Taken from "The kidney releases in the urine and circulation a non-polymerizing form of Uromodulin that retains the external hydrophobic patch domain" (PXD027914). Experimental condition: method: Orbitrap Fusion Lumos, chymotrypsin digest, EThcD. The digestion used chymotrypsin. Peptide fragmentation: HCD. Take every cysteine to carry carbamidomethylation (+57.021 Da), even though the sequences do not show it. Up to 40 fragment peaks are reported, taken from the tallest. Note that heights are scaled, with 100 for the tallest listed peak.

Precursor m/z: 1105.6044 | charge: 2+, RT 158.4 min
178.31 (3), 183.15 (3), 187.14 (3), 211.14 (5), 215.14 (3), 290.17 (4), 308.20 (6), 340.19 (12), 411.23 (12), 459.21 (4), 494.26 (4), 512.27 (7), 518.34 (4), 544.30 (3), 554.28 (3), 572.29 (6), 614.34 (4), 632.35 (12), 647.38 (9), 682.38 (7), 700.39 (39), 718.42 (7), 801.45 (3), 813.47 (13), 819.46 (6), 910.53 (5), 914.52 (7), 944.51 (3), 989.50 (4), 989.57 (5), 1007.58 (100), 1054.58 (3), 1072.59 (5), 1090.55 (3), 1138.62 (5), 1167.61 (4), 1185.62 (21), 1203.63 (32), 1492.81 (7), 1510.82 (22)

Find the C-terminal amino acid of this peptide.
Residue: leucine or isoleucine (L/I).

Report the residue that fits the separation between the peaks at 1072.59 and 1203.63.
They sit 131.04 apart, and that matches methionine (M) (residue mass 131.04).

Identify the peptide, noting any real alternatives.
TLEDLKITGTMPPLPLEATGL
Confidence: confident, 99%

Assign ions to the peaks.
int. PL-CO (183.15), a2 (187.14), int. PL (211.14), b2 (215.14), y3 (290.17), int. PPL (308.20), int. PLE (340.19), int. PLEA (411.23), b4 (459.21), int. PLEAT (512.27), int. PPLPL (518.34), a5 (544.30), b5-H2O (554.28), b5 (572.29), int. PPLPLE (647.38), b6-H2O (682.38), b6 (700.39), b7 (813.47), y9 (910.53), b8 (914.52), y10-H2O (989.57), y10 (1007.58), b10-H2O (1054.58), b10 (1072.59), y11 (1138.62), b11-H2O (1185.62), b11 (1203.63), b14-H2O (1492.81), b14 (1510.82)

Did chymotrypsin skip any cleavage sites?
Missed sites: 3, after L2, L5 and L16.

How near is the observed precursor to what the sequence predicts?
Theory gives m/z 1105.6031; the error is then +1.2 ppm.

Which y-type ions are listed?
y3, y9, y10 and y11.

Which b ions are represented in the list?
b2, b4, b5, b6, b7, b8, b10, b11 and b14.